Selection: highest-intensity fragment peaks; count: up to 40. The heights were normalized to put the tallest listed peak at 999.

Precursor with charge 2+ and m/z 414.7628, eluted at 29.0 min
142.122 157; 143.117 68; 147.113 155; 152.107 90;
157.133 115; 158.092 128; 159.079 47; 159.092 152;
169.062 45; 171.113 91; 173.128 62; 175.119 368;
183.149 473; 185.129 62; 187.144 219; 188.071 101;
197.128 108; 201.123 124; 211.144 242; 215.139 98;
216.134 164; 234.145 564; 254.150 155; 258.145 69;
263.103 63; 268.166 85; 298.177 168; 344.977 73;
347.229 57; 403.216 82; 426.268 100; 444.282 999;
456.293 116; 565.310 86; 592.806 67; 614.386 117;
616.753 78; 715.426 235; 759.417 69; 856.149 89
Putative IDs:
* ITGIPISK - very high
Theoretical neutral mass: 827.5117 Da
Mass error: -0.7 ppm
Bond coverage: 5 of 7
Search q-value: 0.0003
Observed mass: 827.511 Da
Explained peaks:
143.117,internal-GI-28
147.113,y1
171.113,internal-GI
173.128,internal-IS-28
183.149,internal-IP-28
187.144,a2
197.128,b2-18
201.123,internal-IS
211.144,internal-IP
215.139,b2
216.134,y2-18
234.145,y2
254.150,b3-18
268.166,internal-GIP
298.177,internal-PIS
347.229,y3
426.268,y4-18
444.282,y4
614.386,y6

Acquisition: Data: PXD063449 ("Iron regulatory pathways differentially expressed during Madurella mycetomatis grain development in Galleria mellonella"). This sample is of Madurella mycetomatis origin. Sample details: strain: MM55; material: mycelia; treatment: iron limitation; time: 7 days; medium: iron-deplete yeast nitrogen base with glucose and glutamine, pH 6.5; extract: SDS lysate, FASP tryptic digest. The digestion used trypsin. The peptide ions were fragmented by HCD; the mass spectrometer was Q Exactive.